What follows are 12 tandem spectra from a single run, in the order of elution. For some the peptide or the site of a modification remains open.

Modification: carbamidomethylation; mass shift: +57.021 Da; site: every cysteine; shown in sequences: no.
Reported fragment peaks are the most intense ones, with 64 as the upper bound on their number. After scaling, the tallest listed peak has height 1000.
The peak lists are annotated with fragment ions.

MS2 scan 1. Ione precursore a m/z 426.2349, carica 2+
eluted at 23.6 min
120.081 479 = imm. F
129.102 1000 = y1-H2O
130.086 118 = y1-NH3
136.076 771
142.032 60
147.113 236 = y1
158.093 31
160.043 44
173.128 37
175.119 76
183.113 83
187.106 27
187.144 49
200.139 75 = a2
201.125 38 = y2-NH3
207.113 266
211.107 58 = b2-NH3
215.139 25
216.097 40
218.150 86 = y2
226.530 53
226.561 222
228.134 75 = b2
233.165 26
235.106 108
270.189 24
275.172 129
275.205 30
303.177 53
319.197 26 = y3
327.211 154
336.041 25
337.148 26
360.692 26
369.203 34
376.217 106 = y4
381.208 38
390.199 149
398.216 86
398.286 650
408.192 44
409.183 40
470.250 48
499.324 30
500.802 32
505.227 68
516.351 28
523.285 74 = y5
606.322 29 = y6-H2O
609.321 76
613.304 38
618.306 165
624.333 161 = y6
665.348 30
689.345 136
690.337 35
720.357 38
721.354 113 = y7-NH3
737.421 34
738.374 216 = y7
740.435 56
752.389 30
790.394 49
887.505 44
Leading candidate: INTFGTAK
How sure: very strong, 99%

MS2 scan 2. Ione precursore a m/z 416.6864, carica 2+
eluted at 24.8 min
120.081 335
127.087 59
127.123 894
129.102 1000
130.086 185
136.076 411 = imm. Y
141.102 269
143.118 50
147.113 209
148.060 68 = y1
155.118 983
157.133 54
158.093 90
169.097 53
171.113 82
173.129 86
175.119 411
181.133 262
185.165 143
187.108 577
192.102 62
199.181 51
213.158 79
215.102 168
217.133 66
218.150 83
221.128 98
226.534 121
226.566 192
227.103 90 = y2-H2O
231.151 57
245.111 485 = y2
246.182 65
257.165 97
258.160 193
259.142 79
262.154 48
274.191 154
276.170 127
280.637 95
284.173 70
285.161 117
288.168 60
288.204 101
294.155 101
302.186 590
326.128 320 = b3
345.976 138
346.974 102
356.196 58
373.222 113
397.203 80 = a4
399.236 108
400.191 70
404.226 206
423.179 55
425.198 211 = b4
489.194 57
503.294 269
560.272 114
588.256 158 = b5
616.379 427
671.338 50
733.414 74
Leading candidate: MGHVYPE
How sure: weak, 40%

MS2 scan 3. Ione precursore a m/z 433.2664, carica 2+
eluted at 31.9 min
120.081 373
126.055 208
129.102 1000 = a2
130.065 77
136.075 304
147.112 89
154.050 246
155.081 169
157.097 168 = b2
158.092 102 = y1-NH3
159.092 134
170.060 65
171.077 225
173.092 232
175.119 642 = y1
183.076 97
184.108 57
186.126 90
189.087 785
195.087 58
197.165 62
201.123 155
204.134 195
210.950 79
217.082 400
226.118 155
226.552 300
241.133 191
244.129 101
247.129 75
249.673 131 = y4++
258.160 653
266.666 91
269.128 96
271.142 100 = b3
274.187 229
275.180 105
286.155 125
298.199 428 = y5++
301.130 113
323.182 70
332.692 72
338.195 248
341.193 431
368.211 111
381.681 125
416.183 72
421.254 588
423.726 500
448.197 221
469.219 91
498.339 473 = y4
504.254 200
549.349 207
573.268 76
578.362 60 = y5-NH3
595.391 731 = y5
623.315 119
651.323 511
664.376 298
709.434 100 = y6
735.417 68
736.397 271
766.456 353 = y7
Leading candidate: VGNPPIIR
How sure: very strong, 98%

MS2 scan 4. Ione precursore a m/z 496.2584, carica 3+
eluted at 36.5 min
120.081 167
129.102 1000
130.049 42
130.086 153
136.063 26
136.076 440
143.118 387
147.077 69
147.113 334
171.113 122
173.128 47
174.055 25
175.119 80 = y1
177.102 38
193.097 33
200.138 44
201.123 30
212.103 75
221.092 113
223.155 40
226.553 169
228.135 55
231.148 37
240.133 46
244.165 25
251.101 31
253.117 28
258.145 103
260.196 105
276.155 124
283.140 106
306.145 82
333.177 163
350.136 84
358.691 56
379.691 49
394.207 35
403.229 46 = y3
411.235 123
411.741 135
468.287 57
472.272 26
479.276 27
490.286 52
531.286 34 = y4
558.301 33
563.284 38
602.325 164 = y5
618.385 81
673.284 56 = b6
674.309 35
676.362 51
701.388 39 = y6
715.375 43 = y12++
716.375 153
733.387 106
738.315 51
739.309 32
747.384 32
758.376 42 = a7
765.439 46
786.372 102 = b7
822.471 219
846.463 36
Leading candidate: GDTRENLVAQVER
How sure: strong, 90%

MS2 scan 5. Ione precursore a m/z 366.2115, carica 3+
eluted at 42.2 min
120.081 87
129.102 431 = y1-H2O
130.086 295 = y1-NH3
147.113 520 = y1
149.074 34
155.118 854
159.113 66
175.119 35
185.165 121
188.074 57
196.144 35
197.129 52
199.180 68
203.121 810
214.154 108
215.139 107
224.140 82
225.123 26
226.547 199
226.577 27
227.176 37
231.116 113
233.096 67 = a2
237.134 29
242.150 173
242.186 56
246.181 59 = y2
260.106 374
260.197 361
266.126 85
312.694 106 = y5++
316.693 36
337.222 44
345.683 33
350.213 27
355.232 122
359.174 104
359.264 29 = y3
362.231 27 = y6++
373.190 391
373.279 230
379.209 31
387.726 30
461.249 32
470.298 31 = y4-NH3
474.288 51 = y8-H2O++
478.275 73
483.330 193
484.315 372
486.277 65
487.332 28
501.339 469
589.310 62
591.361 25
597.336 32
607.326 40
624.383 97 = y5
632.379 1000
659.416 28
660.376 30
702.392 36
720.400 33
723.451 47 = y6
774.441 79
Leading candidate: MELVHQLVK
How sure: strong, 90%

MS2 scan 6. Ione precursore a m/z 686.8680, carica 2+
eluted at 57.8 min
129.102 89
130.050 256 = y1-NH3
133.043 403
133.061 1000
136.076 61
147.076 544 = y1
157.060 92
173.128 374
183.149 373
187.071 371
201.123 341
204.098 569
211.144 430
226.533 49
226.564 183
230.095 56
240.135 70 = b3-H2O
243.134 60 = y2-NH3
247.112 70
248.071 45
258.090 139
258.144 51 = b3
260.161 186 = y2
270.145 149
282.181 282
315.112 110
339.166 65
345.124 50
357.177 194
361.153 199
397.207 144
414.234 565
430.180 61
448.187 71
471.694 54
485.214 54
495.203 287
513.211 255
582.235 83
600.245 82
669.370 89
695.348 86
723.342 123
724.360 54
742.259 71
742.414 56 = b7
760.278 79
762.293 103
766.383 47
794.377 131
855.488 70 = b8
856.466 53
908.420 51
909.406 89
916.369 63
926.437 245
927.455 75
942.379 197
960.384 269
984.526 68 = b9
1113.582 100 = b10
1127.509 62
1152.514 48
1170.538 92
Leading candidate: VSALKQDIEELQ
How sure: moderate, 75%

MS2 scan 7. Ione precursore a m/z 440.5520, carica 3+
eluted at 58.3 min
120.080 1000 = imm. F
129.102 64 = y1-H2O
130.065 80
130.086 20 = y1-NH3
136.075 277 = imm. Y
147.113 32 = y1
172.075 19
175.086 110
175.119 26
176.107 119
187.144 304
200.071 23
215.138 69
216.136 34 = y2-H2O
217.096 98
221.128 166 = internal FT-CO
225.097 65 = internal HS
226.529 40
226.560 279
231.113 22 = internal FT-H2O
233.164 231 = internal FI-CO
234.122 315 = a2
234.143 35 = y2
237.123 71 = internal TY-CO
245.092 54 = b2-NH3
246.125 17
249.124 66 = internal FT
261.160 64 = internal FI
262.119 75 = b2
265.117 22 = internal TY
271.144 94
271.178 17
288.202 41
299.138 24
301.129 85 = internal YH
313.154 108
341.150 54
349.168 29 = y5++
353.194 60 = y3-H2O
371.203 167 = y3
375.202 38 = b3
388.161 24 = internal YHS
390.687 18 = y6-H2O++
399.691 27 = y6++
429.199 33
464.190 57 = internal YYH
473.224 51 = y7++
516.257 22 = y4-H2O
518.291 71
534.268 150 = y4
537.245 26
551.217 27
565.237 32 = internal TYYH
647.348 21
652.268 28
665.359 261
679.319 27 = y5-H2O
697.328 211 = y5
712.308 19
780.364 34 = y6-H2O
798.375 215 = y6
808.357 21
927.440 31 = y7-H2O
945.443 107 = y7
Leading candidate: NFIFTYYHSK
How sure: very strong, 99%

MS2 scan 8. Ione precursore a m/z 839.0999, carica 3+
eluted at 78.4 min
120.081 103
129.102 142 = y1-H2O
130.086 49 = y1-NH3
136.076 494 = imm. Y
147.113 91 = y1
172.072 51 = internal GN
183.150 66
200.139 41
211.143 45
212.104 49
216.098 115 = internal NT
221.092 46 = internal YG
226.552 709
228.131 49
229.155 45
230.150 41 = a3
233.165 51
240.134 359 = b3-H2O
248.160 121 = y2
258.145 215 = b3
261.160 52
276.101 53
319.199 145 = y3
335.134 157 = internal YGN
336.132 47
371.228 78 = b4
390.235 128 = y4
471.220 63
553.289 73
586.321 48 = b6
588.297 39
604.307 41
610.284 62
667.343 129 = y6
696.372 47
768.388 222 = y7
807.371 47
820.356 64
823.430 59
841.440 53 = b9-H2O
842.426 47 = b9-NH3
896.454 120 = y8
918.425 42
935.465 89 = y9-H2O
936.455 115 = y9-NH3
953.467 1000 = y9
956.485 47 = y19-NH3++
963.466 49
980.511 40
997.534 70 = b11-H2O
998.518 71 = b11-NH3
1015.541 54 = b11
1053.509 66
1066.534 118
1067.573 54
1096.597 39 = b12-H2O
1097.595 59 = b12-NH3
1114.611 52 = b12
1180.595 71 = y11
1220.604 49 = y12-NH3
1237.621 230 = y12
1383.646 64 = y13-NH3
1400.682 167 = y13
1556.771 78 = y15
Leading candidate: GSIINTSSVVGVYGNIGQTNYAATK via the M+1 peak
How sure: very strong, 99%

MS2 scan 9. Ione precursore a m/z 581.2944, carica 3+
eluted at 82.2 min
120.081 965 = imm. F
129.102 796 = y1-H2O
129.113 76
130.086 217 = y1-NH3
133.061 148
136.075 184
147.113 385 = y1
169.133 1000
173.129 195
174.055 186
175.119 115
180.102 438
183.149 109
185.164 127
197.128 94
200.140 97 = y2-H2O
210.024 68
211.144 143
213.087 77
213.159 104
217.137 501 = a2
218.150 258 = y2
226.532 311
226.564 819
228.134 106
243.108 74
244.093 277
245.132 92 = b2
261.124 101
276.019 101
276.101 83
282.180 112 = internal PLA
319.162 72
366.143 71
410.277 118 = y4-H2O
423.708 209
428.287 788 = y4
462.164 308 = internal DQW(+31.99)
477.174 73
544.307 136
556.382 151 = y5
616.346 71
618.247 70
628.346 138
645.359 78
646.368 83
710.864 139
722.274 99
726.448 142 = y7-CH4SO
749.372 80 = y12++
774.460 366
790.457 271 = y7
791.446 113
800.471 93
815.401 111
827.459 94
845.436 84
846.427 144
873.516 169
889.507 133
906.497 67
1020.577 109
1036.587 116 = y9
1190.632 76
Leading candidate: LMDQW(+31.99)FVSM(+15.99)KPLAK
How sure: moderate, 80%
Runners-up: LM(+15.99)DQW(+31.99)FVSMKPLAK (very weak, 10%)

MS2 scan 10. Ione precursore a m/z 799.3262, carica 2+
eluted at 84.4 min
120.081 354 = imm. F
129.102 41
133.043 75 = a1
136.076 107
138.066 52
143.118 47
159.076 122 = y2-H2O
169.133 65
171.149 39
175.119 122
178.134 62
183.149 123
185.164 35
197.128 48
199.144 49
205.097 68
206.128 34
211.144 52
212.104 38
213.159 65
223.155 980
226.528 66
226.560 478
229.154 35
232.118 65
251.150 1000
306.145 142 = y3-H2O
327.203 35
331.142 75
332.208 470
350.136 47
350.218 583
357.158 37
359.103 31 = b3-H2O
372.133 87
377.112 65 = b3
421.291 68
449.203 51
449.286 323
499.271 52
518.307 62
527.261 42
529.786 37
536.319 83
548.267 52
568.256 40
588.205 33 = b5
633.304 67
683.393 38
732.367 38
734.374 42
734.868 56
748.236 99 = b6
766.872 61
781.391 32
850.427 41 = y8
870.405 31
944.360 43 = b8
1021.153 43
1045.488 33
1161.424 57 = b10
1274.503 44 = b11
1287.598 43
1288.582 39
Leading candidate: CTDPNCPVCGLFGT
How sure: strong, 85%

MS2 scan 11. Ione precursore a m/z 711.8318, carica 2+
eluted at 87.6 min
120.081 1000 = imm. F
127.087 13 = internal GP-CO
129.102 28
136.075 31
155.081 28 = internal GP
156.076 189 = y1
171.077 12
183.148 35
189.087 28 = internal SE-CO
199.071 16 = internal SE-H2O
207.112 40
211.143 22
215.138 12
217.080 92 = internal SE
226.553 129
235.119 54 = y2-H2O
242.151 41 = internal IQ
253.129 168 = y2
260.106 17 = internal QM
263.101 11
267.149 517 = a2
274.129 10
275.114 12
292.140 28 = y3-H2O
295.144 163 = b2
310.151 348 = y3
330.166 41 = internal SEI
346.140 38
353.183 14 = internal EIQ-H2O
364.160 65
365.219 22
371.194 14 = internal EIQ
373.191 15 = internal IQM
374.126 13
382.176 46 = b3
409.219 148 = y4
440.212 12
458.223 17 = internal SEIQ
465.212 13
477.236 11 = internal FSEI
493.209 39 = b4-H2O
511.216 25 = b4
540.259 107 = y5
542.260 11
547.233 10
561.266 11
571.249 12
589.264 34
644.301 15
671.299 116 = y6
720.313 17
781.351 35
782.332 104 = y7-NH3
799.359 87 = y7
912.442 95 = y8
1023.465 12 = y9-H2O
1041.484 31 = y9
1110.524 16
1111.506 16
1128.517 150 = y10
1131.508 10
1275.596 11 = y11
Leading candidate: FFSEIQMMVGPH
How sure: very strong, 99%

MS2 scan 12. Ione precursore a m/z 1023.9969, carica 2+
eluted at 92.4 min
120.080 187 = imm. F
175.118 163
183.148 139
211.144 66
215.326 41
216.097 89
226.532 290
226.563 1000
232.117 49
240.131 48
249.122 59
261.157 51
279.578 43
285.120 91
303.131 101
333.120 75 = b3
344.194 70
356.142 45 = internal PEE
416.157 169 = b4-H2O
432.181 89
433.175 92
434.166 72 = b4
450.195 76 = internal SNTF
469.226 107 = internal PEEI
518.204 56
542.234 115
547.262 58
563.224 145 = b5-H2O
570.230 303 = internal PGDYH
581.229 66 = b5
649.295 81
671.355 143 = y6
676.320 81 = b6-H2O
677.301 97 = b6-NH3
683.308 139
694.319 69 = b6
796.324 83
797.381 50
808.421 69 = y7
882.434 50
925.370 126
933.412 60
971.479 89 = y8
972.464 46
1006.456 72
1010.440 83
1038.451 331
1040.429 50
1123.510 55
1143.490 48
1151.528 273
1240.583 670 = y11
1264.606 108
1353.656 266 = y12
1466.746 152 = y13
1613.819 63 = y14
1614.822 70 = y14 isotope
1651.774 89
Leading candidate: MSNTFILPGDYHPEEIIA
How sure: strong, 90%

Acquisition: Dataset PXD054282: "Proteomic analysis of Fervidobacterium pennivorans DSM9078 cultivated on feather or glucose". organism=Fervidobacterium pennivorans DSM 9078. Experimental condition: strain: DSM 9078; genome: CP003260. The sample was digested using trypsin. Acquisition instrument: Orbitrap Exploris 480.